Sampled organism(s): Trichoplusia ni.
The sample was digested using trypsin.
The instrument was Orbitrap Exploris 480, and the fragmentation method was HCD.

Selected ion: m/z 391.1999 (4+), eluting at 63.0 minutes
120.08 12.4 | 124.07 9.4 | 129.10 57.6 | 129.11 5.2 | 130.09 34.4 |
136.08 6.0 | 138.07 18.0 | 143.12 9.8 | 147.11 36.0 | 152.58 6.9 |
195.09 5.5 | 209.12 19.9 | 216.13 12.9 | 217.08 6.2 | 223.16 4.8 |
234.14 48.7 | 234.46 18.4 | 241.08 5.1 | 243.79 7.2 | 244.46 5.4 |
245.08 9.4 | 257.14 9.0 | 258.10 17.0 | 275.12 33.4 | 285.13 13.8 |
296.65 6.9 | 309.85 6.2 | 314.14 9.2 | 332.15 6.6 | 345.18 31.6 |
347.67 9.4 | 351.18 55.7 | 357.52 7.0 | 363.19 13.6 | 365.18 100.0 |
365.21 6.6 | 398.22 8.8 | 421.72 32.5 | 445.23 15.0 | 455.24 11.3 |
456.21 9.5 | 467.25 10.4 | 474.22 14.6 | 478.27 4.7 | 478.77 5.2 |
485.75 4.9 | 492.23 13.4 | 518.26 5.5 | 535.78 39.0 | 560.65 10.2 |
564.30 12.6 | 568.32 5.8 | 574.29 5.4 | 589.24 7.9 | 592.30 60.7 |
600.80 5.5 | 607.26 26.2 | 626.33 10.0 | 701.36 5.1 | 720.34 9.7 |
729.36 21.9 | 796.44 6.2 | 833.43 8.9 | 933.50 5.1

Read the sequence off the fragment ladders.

Precursor m/z 391.1999 at 4+ works out to 1560.770 Da neutral mass.

Starting from water plus a proton (19.018), the y series reads from the C-terminus:
y1 147.11: +128.09 = K
y2 234.14: +87.03 = S
y3 363.19: +129.05 = E
y4 492.23: +129.04 = E
y5 607.26: +115.03 = D
y6 720.34: +113.08 = L/I
y7 833.43: +113.09 = L/I
Step from the last y ion to MH+: 728.35 = residues not identified by this step

Reading from the N-terminal end, the b series starts at a proton (1.007):
b2 275.12: +274.11 = a gap consistent with H + H
b3 332.15: +57.03 = G
b4 445.23: +113.08 = L/I
b5 592.30: +147.07 = F
b6 729.36: +137.06 = H

Partial sequence: {274.11}GLFHLLDEESK. L stands for leucine or isoleucine, which have the same mass.

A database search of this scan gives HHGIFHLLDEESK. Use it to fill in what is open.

- HH: calculated 274.118, observed 274.11
Whole peptide: calculated 1560.768 Da, measured 1560.770.

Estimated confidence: very strong
Annotation:
mz,ion
365.18,b6^2
592.30,b5
129.10,y1-H2O
234.14,y2
535.78,b9^2
147.11,y1
130.09,y1-NH3
275.12,b2
421.72,b7^2
345.18,y3-H2O
607.26,y5
729.36,b6
138.07,b2^2
445.23,b4
474.22,y4-H2O
285.13,int(FH)
363.19,y3
492.23,y4
216.13,y2-H2O
564.30,a5
120.08,immonium F
455.24,int(HGIF)
720.34,y6
245.08,int(DE)
314.14,b3-H2O
257.14,int(FH-CO)
833.43,y7
398.22,int(IFH)
589.24,y5-H2O
243.79,b6^3
357.52,b9^3
296.65,b5^2
332.15,b3
217.08,int(ES)
195.09,int(HG)
574.29,b5-H2O
478.77,b8^2 isotope
701.36,a6
485.75,y8^2
478.27,b8^2